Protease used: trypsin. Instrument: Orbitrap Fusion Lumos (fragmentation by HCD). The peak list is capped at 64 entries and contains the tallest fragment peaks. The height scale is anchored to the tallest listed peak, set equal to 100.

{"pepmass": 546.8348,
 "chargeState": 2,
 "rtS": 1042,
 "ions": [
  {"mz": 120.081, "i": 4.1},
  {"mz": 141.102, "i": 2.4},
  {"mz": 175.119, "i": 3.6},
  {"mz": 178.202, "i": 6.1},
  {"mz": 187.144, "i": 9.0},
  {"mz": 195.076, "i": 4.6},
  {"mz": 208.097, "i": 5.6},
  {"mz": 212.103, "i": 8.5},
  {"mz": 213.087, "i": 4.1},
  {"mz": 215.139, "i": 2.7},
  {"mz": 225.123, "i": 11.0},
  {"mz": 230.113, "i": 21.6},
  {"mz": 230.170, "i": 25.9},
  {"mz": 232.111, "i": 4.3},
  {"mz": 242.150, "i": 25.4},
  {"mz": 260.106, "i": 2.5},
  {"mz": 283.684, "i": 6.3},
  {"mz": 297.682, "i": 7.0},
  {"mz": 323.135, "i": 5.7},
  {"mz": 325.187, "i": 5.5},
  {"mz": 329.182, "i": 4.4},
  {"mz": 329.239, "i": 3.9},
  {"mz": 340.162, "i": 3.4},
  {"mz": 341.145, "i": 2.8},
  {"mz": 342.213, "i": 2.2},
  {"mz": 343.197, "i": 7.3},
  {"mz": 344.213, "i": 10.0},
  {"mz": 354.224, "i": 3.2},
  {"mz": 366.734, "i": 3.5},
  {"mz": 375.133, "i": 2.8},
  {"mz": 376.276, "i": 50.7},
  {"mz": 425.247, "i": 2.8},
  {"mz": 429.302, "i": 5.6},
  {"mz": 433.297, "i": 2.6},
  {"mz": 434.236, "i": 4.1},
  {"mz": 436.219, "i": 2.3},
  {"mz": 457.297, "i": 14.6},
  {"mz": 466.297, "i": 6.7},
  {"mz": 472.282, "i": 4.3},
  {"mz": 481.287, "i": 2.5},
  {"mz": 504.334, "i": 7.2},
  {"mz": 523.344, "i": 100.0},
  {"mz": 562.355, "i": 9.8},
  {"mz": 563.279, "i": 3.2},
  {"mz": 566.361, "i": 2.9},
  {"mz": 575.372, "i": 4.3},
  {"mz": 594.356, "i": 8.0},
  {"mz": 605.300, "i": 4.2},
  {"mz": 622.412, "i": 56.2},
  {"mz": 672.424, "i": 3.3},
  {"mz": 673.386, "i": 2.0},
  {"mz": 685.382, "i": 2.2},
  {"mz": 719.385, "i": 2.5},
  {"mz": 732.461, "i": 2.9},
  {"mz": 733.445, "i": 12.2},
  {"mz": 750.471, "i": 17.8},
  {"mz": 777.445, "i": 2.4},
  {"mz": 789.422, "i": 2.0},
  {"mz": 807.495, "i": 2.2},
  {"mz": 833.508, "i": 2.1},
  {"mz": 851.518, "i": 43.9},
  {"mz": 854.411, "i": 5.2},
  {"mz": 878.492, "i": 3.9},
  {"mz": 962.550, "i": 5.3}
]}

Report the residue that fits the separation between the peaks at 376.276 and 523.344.
The match is phenylalanine (F): gap 147.068, residue mass 147.068.

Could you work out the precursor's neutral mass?
1091.655 Da, i.e. (m/z − 1.00728) × 2.

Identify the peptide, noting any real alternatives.
LQTQVFK(+229.16)
Posterior probability: 0.99

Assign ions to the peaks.
* 120.081 = immonium F
* 212.103 = int. QT-H2O
* 225.123 = b2-NH3
* 230.113 = int. QT
* 230.170 = intact tag
* 242.150 = b2
* 325.187 = b3-H2O
* 329.182 = int. TQV
* 343.197 = b3
* 376.276 = y1
* 481.287 = y6-H2O^2
* 523.344 = y2
* 622.412 = y3
* 732.461 = y4-H2O
* 733.445 = y4-NH3
* 750.471 = y4
* 833.508 = y5-H2O
* 851.518 = y5
* 962.550 = y6-NH3

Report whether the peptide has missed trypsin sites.
None present.

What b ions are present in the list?
b2 and b3.

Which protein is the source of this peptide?
Small ribosomal subunit protein uS4 (Rps9, Q6ZWN5), residues 110 to 116.